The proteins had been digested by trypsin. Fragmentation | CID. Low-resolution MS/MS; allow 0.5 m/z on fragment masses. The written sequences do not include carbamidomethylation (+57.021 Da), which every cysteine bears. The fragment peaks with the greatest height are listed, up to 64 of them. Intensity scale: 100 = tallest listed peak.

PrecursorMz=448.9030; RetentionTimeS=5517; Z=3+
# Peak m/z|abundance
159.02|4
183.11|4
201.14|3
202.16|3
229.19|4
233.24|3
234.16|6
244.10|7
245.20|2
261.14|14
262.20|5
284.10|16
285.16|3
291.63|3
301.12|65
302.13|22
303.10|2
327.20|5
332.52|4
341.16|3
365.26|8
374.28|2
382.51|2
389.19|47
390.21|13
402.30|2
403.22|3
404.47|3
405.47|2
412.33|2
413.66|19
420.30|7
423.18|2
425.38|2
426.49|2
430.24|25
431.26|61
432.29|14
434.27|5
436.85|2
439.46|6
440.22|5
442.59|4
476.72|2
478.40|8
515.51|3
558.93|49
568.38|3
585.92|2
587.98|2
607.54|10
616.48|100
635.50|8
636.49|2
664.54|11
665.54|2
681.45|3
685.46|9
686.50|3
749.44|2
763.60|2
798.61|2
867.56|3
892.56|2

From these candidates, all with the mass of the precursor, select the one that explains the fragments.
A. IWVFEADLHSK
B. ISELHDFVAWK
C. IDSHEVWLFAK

C
Tally of matched b and y ions: 2 for A, 4 for B and 17 for C.

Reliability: 0.99
Peak identities: y10^2+ at 616.48, y9^2+ at 558.93, y5 at 664.54, y10-H2O^2+ at 607.54, y3 at 365.26, y4 at 478.40, b7^2+ at 434.27, b2 at 229.19, b7 at 867.56, y8^2+ at 515.51, b6 at 681.45, y7 at 892.56, y6 at 763.60, y5 iso1 at 665.54